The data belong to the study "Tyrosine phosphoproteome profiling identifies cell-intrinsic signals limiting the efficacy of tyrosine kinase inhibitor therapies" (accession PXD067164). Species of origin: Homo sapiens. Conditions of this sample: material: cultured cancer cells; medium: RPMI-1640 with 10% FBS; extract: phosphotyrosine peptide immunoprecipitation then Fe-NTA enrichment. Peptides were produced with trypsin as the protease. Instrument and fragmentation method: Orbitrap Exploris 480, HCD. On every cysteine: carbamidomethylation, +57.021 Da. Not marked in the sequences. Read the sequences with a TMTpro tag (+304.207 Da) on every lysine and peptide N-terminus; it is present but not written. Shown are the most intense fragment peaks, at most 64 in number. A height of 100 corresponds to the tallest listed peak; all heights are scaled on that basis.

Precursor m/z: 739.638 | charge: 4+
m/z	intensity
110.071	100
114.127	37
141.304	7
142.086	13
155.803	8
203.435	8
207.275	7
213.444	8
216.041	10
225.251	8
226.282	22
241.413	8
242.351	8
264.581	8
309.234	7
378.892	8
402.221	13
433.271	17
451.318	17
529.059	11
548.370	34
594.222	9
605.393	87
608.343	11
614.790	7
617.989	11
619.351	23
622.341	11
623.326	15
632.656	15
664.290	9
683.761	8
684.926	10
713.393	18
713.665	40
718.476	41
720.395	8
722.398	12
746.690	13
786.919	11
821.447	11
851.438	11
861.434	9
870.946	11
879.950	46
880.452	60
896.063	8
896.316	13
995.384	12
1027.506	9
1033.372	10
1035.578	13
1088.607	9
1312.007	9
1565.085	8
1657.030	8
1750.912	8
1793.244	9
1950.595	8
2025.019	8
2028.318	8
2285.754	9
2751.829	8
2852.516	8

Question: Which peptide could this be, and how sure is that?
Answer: QWTTITAHSLEEGHY(ph)VIGPK 0.99

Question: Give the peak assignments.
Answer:
H immonium: 110.071
y3: 605.393
b13^2+ 13C: 880.452
b13^2+: 879.950
y4: 718.476
b15^3+: 713.665
y2: 548.370
b2: 619.351
b10-18^2+: 713.393
y1: 451.318
b1: 433.271
b14^3+: 632.656
b6: 1035.578
b16^3+: 746.690
b10^2+: 722.398
b4: 821.447
b13-18^2+: 870.946
b8^2+: 622.341
b11^2+: 786.919
b12^2+: 851.438
Y(ph) immonium: 216.041
b7-18: 1088.607
b3: 720.395

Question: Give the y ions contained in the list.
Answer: y1, y2, y3 and y4.

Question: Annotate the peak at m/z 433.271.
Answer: At m/z 433.271: b1, corresponding to the first residue (Q), charge 1+.

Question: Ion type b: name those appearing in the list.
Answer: b1, b2, b3, b4, b6, b8, b10, b11, b12, b13, b14, b15 and b16.